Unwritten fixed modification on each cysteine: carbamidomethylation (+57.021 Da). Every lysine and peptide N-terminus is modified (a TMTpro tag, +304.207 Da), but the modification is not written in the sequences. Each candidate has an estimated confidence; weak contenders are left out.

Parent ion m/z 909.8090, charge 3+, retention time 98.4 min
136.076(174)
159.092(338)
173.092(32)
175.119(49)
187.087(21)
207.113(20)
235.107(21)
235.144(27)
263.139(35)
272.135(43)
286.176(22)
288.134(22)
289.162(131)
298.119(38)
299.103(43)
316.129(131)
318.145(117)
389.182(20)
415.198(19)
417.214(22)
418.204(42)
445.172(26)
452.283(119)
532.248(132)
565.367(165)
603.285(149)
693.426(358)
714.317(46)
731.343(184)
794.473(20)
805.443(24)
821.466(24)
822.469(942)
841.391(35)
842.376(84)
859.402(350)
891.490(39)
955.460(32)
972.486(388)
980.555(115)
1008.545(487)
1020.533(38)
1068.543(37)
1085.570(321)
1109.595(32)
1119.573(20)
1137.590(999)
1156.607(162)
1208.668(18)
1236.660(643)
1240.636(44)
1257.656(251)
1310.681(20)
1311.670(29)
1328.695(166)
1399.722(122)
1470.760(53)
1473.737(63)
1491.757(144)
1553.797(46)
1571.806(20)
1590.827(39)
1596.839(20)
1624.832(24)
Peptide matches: {"FLQEWEVYATALLQQANENR": 0.99}
Molecular formula: C117[13C]7H188N30[15N]2O37 | Calculated monoisotopic mass: 2726.3989 Da | Error: +2.3 ppm | Explained intensity: 96% | Bonds covered: 19 of 19 | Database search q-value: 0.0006 | Precursor neutral mass: 2726.405 Da
What each peak is: immonium Y at 136.076; immonium W at 159.092; internal AT at 173.092; y(1) at 175.119; internal YA-CO at 207.113; internal YA at 235.107; internal VY-CO at 235.144; internal VY at 263.139; y(2)-NH3 at 272.135; internal TAL at 286.176; internal EW-CO at 288.134; y(2) at 289.162; internal EW-H2O at 298.119; internal EW at 316.129; internal WEV at 415.198; y(3) at 418.204; internal EWE at 445.172; b(1) at 452.283; y(4) at 532.248; b(2) at 565.367; y(5) at 603.285; b(3) at 693.426; y(6)-NH3 at 714.317; y(6) at 731.343; a(4) at 794.473; b(4)-NH3 at 805.443; b(4) at 822.469; y(7)-H2O at 841.391; y(7)-NH3 at 842.376; y(7) at 859.402; y(8)-NH3 at 955.460; y(8) at 972.486; a(5) at 980.555; b(5) at 1008.545; y(9)-NH3 at 1068.543; y(9) at 1085.570; a(6) at 1109.595; b(6)-H2O at 1119.573; b(6) at 1137.590; y(10) at 1156.607; a(7) at 1208.668; b(7) at 1236.660; y(11)-NH3 at 1240.636; y(11) at 1257.656; y(12)-H2O at 1310.681; y(12)-NH3 at 1311.670; y(12) at 1328.695; b(8) at 1399.722; b(9) at 1470.760; y(13)-H2O at 1473.737; y(13) at 1491.757; b(10)-H2O at 1553.797; b(10) at 1571.806; y(14) at 1590.827; b(11)-H2O at 1624.832

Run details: Sample conditions: organism: Homo sapiens; strain: H1299; material: cells. The peptides come from proteins digested with trypsin. The mass spectrometer was Q Exactive HF-X.